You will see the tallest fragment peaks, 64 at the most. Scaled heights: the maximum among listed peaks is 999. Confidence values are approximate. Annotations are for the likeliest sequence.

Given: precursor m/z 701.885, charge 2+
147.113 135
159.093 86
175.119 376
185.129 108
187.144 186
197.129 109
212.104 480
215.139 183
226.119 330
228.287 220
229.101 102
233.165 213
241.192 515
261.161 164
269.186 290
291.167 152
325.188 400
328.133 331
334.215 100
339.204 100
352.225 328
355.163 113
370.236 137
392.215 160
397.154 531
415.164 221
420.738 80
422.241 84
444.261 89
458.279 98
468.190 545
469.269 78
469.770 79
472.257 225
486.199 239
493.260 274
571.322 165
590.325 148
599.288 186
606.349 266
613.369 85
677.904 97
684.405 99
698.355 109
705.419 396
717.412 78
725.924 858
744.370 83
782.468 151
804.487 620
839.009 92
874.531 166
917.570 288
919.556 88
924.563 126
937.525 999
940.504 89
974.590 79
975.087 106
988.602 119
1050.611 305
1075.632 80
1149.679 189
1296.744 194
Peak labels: y1 +K at 147.11, y3 +SG at 291.17, y4 +T at 392.22, y5 +T at 493.26, y6 +I at 606.35, y7 +V at 705.42, y8 +V at 804.49, y9 +I at 917.57, y10 +A at 988.60, y11 +S at 1075.63, b3 +C(pyrocam)LA at 328.13, b4 +S at 415.16, b5 +A at 486.20, b6 +I at 599.29, b7 +V at 698.36, b4-H2O at 397.15, b5-H2O at 468.19, a2 at 229.10
Sequences that fit:
1) C(pyrocam)LASAIVVITTSGK (confidence 70%)

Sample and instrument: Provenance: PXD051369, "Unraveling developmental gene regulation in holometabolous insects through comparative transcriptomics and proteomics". Taxonomy: Bombyx mori. Sample conditions: material: whole animal; time: pupa, day 3 post-pupation; stage: pupa. Protein digestion was performed with trypsin. The spectra come from Orbitrap Exploris 480, and fragmentation was by HCD.